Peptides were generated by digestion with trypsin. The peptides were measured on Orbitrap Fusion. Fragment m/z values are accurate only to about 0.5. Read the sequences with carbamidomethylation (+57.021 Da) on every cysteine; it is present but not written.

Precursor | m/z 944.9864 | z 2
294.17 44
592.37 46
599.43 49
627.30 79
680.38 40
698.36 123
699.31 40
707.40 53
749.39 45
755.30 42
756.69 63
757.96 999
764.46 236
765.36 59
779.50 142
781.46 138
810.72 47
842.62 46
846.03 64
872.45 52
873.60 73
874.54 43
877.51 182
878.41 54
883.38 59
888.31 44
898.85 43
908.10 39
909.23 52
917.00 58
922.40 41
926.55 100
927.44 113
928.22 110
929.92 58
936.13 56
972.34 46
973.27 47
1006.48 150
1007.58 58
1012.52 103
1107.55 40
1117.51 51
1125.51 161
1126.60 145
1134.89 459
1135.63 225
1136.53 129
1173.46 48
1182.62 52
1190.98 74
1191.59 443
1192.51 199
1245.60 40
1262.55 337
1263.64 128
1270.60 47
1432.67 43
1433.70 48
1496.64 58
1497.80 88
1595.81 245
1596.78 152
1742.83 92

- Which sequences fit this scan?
  VVEEGLAGQELGDQAVFK
How sure: high, 99%
Also possible: nothing close

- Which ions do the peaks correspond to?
  1191.59 (y11) | 1262.55 (y12) | 1595.81 (b16) | 764.46 (y7) | 1192.51 (y11+i) | 877.51 (y8) | 1125.51 (b11) | 1596.78 (b16+i) | 1006.48 (y9) | 1126.60 (b11+i) | 781.46 (y15²⁺) | 1263.64 (y12+i) | 698.36 (b7) | 1012.52 (b10) | 1742.83 (b17) | 627.30 (b6) | 846.03 (y16²⁺) | 883.38 (b9) | 765.36 (y7+i) | 1007.58 (y9+i) | 1496.64 (b15) | 936.13 (parent-H2O²⁺) | 878.41 (y8+i) | 707.40 (y6) | 1182.62 (b12) | 1117.51 (y10-NH3) | 599.43 (a6) | 592.37 (y5) | 294.17 (y2) | 1432.67 (y14) | 755.30 (b8) | 1107.55 (b11-H2O) | 680.38 (b7-H2O) | 1245.60 (y12-NH3) | 699.31 (b7+i)

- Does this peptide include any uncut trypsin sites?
  No site was missed.

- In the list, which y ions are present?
  y2, y5, y6, y7, y8, y9, y11, y12, y14, y15 and y16.

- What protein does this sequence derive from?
  Divinyl chlorophyllide a 8-vinyl-reductase, chloroplastic (KP509_11G033800, A0A8T2TNN2), residues 414 to 431.